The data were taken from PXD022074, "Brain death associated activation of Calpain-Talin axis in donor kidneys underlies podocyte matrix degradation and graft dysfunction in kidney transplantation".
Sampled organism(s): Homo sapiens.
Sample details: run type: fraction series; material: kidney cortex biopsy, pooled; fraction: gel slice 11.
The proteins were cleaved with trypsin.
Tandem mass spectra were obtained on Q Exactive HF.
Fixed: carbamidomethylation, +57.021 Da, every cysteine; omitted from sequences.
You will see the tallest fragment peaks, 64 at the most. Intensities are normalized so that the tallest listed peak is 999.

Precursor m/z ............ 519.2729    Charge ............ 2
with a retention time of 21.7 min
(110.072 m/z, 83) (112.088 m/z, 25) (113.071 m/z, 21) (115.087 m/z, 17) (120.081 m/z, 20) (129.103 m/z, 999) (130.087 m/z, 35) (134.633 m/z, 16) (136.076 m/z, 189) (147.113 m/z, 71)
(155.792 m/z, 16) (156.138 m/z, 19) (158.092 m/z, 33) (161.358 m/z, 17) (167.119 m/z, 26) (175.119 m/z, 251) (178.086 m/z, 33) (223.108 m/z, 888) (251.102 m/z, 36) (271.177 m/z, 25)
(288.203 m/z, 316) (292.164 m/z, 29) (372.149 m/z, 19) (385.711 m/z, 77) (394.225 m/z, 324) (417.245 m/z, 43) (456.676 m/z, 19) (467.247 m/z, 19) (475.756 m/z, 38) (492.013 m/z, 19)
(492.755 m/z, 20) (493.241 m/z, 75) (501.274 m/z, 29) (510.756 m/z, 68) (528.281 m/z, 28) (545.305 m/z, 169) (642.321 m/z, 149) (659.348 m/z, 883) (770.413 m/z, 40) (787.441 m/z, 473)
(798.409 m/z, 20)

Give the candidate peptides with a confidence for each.
SYKNQELR
Estimated probability: 99%

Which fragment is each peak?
{"a2": 223.108, "y5": 659.348, "y6": 787.441, "y6²⁺": 394.225, "y2": 288.203, "y1": 175.119, "imm Y": 136.076, "y4": 545.305, "y5-NH3": 642.321, "y6-NH3²⁺": 385.711, "b4": 493.241, "parent-NH3²⁺": 510.756, "y3": 417.245, "y6-NH3": 770.413, "y7²⁺": 475.756, "b2": 251.102, "y1-NH3": 158.092, "int YK": 292.164, "y4-NH3": 528.281, "y2-NH3": 271.177, "imm R-NH3": 112.088, "y7-NH3²⁺": 467.247, "int NQE": 372.149}